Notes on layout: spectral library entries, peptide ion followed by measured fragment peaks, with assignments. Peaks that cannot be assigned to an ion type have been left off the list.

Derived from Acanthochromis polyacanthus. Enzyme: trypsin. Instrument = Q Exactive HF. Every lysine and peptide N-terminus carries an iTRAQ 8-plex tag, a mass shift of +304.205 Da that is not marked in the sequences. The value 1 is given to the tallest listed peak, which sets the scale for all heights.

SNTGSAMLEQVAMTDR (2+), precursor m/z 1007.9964
112.087(0.06) [imm. R-NH3]
157.109(0.03) [y1-H2O]
158.093(0.09) [y1-NH3]
175.119(1.00) [y1]
240.098(0.02) [internal-EQ-H2O]
258.108(0.05) [internal-EQ]
273.120(0.06) [y2-NH3]
290.146(0.09) [y2]
305.210(0.14) [whole tag]
364.246(0.03) [a1]
371.192(0.02) [internal-LEQ]
374.168(0.07) [y3-NH3]
391.194(0.10) [y3]
392.242(0.34) [b1]
478.287(0.04) [a2]
488.275(0.06) [b2-H2O]
489.259(0.03) [b2-NH3]
505.208(0.03) [y4-NH3]
506.284(0.27) [b2]
522.234(0.11) [y4]
579.339(0.08) [a3]
589.319(0.04) [b3-H2O]
593.270(0.21) [y5]
607.334(0.14) [b3]
664.353(0.07) [b4]
692.336(0.09) [y6]
723.388(0.04) [a5]
733.371(0.04) [b5-H2O]
751.386(0.11) [b5]
803.371(0.03) [y7-NH3]
804.409(0.04) [b6-H2O]
820.399(0.24) [y7]
822.420(0.19) [b6]
936.433(0.02) [b7-NH3]
949.442(0.12) [y8]
953.465(0.19) [b7]
998.985(0.05) [precursor-H2O++]
999.481(0.08) [precursor-NH3++]
1062.526(0.14) [y9]
1066.547(0.10) [b8]
1193.570(0.13) [y10]
1195.584(0.13) [b9]
1264.600(0.10) [y11]
1323.652(0.07) [b10]
1351.652(0.08) [y12]
1408.656(0.18) [y13]
1422.710(0.05) [b11]
1509.709(0.12) [y14]
1623.760(0.16) [y15]
Confidence: high, 99%

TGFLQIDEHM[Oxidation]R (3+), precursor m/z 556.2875
101.071(0.36) [imm. Q]
102.055(0.07) [imm. E]
110.072(0.98) [imm. H]
112.087(0.13) [imm. R-NH3]
175.119(0.99) [y1]
258.156(0.05) [y2-CH4SO]
305.210(0.35) [whole tag]
395.215(0.18) [y3-CH4SO]
406.257(0.07) [b1]
445.270(0.12) [b2-H2O]
459.214(0.05) [y3]
463.279(0.66) [b2]
524.256(0.25) [y4-CH4SO]
582.353(0.39) [a3]
610.348(1.00) [b3]
639.286(0.40) [y5-CH4SO]
703.283(0.14) [y5]
723.435(0.19) [b4]
752.369(0.28) [y6-CH4SO]
816.358(0.05) [y6]
851.491(0.08) [b5]
880.422(0.18) [y7-CH4SO]
Confidence: high, 99%

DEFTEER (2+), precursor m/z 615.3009
102.055(0.08) [imm. E]
112.087(0.18) [imm. R-NH3]
158.093(0.28) [y1-NH3]
175.119(1.00) [y1]
304.162(0.65) [y2]
305.211(0.16) [whole tag]
420.238(0.42) [b1]
549.279(0.21) [b2]
681.319(0.08) [y5]
696.338(0.08) [b3]
779.384(0.06) [b4-H2O]
797.394(0.05) [b4]
810.362(0.28) [y6]
Confidence: high, 99%

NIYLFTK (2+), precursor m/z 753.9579
136.076(0.11) [imm. Y]
305.210(0.35) [whole tag]
391.256(0.06) [a1]
419.252(1.00) [b1]
451.315(0.56) [y1]
504.345(0.24) [a2]
532.338(0.51) [b2]
552.363(0.26) [y2]
667.407(0.11) [a3]
695.401(0.45) [b3]
699.431(0.21) [y3]
780.486(0.03) [a4]
808.484(0.27) [b4]
812.512(0.15) [y4]
927.562(0.04) [a5]
955.552(0.13) [b5]
975.582(0.19) [y5]
1088.659(0.04) [y6]
Confidence: high, 99%